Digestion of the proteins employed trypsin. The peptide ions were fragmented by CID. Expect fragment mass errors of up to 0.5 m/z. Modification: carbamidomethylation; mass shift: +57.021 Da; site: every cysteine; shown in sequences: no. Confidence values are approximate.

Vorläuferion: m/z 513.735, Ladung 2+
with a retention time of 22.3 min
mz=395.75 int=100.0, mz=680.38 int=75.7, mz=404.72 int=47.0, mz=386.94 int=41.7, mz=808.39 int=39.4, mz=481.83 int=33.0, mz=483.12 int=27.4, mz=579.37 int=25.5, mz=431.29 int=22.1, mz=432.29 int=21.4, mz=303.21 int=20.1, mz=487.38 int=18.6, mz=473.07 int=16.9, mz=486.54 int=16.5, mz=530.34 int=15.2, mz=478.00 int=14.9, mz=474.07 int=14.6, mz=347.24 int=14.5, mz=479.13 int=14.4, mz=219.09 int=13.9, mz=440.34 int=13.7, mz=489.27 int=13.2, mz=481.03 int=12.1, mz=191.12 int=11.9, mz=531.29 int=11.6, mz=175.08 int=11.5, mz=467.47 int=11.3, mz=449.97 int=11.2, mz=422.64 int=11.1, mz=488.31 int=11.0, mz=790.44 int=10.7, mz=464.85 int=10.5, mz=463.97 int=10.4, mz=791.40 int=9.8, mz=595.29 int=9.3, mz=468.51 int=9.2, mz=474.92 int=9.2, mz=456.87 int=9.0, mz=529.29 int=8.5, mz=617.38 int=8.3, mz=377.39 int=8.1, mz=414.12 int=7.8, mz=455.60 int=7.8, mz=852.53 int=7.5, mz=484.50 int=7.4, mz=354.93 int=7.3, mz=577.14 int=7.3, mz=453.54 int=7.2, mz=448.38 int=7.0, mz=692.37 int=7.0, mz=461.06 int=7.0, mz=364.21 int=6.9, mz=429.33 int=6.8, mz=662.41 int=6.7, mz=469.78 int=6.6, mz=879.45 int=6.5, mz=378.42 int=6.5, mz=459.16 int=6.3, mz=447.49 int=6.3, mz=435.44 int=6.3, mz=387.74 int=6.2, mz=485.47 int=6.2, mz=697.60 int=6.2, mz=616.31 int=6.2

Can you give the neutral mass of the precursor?
(m/z − 1.00728) × 2 = 1025.455 Da.

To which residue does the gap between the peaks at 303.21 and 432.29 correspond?
The distance between the peaks is 129.08, which fits the residue mass of glutamate (E), 129.04.

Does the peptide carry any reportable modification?
Yes. What should be reported: oxidation on M5.

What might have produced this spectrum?
FAQTM[Oxidation]EQR (prob. 0.99)

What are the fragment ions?
y6-H2O++	395.75
y5	680.38
y6++	404.72
y6	808.39
y4	579.37
b4-NH3	431.29
y3	432.29
y2	303.21
b3	347.24
b2	219.09
y7++	440.34
a2	191.12
y1	175.08
y6-H2O	790.44
b5	595.29
b7	852.53
b4	448.38
y5-H2O	662.41
y7	879.45

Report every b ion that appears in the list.
b2, b3, b4, b5 and b7.